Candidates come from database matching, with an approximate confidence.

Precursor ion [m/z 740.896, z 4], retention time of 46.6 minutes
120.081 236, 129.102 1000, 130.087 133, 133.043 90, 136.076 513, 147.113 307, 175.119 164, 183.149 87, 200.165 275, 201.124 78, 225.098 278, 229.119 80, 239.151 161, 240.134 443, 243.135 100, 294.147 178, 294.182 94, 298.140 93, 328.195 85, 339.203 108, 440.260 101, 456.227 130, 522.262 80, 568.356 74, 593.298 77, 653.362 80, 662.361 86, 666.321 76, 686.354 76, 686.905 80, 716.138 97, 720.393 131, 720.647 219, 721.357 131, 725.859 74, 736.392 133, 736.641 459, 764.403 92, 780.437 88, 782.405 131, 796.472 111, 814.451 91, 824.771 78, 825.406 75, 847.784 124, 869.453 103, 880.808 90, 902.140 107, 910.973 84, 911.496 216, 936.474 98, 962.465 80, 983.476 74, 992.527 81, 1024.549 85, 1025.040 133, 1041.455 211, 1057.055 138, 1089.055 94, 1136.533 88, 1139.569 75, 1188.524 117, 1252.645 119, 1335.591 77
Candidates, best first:
1) QKVDSLLENLEKIEKEQSKQAVEM[Oxidation]K (confidence 99%)
Modified residues: oxidation on M24
Molecular formula: C126H218N34O45S
Calculated mass: 2959.5536 Da
Explained intensity: 48%
Bond coverage: 12 of 24
Protein match: Heterogeneous nuclear ribonucleoproteins C1/C2 (HNRNPC, P07910)
Location: 205-229
Protein's organism: Homo sapiens
Assigned peaks:
129.102	y1-H2O
736.641	precursor-NH3⁴⁺
240.134	b2-NH3
147.113	y1
120.081	b2-H2O²⁺
294.147	y2
239.151	b2-H2O
1057.055	y18-CH4SO²⁺
130.087	y1-NH3
736.392	precursor-H2O⁴⁺
782.405	y13²⁺
721.357	y6
1252.645	b11-NH3
339.203	b3-NH3
902.140	y23³⁺
936.474	y8
1089.055	y18²⁺
1024.549	y17²⁺
328.195	KQA internal
910.973	y15²⁺
522.262	y4
653.362	b6-H2O
593.298	y5
725.859	y12²⁺

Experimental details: The analysed material came from Homo sapiens. Experimental condition: clinical group: histologically normal; time: fetal; material: testis; extract: basic reversed-phase peptide fractionation; method: basic reversed-phase fractionation, LTQ Orbitrap Elite; fraction: 05. Proteins were subjected to digestion with trypsin. Ions fragmented via HCD.